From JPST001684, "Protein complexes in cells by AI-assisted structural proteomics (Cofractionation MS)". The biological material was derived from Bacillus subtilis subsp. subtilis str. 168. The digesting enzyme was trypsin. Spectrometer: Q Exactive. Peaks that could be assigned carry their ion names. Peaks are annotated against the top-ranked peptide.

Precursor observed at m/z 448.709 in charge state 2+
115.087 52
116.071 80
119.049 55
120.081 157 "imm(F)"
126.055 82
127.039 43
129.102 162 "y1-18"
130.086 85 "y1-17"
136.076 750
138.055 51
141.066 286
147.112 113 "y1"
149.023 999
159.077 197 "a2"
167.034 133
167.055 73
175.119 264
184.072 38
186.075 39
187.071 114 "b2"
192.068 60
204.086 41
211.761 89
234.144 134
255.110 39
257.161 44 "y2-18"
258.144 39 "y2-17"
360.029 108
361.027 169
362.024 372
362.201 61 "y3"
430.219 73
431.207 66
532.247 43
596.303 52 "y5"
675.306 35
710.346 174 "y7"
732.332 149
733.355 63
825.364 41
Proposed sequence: ADGGFSSQK
Probability: 0.99
PTMs: none; Formula: C37H57N11O15; Theoretical neutral mass: 895.4036 Da; Explained intensity: 21%; Backbone bonds with an ion: 4 of 8; Source protein: Copper transport protein CutJ (cutJ, C0SP95); Residues: 123-131; Species: Bacillus subtilis